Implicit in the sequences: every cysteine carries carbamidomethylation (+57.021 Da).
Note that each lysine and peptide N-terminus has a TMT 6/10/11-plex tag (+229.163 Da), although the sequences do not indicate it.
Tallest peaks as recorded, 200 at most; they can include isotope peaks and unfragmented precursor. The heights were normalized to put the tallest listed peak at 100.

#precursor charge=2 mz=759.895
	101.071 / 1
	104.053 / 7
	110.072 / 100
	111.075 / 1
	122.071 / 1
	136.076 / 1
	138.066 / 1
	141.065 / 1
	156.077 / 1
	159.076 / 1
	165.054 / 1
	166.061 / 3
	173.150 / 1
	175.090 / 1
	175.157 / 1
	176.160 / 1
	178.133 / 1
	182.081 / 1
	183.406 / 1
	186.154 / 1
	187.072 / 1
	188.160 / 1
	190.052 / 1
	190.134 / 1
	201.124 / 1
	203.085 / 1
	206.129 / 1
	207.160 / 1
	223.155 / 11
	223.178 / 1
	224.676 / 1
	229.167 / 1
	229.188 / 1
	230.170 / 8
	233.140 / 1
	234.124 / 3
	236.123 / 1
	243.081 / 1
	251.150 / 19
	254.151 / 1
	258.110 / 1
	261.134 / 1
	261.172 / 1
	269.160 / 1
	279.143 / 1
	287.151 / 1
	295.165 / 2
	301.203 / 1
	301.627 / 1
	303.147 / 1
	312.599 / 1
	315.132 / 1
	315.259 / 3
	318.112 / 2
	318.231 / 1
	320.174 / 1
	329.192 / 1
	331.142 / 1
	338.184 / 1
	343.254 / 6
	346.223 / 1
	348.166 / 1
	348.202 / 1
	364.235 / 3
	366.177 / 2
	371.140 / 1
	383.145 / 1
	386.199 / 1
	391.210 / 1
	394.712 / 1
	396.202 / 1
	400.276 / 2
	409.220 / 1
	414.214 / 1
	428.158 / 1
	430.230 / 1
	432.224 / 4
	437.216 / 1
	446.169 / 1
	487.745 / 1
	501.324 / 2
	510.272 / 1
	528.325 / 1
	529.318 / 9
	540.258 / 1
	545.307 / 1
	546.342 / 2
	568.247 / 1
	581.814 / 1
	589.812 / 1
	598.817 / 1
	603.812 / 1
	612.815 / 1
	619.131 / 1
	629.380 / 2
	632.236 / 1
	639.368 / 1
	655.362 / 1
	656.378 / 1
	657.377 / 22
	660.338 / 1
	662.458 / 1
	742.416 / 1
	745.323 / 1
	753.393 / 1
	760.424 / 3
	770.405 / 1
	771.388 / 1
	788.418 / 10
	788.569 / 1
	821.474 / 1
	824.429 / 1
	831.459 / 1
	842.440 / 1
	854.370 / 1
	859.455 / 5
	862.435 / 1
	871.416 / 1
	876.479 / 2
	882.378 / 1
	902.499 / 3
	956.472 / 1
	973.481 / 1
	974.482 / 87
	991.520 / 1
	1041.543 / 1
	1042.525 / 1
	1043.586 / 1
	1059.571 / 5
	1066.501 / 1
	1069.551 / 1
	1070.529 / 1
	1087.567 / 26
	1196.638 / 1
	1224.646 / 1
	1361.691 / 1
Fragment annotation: 110.072 = imm H, 974.482 = b_7, 1087.567 = b_8, 657.377 = b_4, 251.150 = int(LH), 223.155 = int(LH-CO), 788.418 = b_5, 529.318 = b_3, 230.170 = cleaved tag, 104.053 = imm M, 343.254 = b_1, 859.455 = b_6, 1059.571 = a_8, 432.224 = y_3, 364.235 = int(LHL), 315.259 = a_1, 760.424 = a_5, 318.112 = int(MAD), 400.276 = b_2, 629.380 = a_4, 501.324 = a_3, 295.165 = y_2, 366.177 = int(DLH), 831.459 = a_6, 187.072 = int(GE), 182.081 = y_1, 956.472 = b_7-H2O, 612.815 = b_9 2+, 771.388 = b_5-NH3, 315.132 = int(GEQ), 545.307 = y_4, 446.169 = int(GEQM), 1069.551 = b_8-H2O, 639.368 = b_4-H2O, 203.085 = int(MA), 414.214 = y_3-H2O, 437.216 = int(ADLH), 101.071 = imm Q, 331.142 = int(QMA), 770.405 = b_5-H2O, 111.075 = imm H iso1, 603.812 = b_9-H2O 2+, 136.076 = imm Y, 660.338 = y_5, 258.110 = int(EQ), 175.090 = int(MA-CO), 159.076 = int(GE-CO)
Peptide: LGEQMADLHLY (99%)
Mods: only the fixed ones | Elemental formula: C65[13C]4H108N15[15N]O20S | Theoretical neutral mass: 1517.7751 Da | Backbone bonds with an ion: 10 of 10 | Source protein: Fructosamine-3-kinase (FN3K, Q9H479) | Position in protein: 103-113 | Organism: Homo sapiens | Precursor neutral mass: 1517.775 Da

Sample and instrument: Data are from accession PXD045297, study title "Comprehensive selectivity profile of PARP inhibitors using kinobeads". This sample is of Homo sapiens origin. Sample details: material: lysate mix of HEK293, K-562, HepG2 cells and placenta; method: kinobeads pull-down, TMT labelled. Enzyme used for proteolysis: trypsin.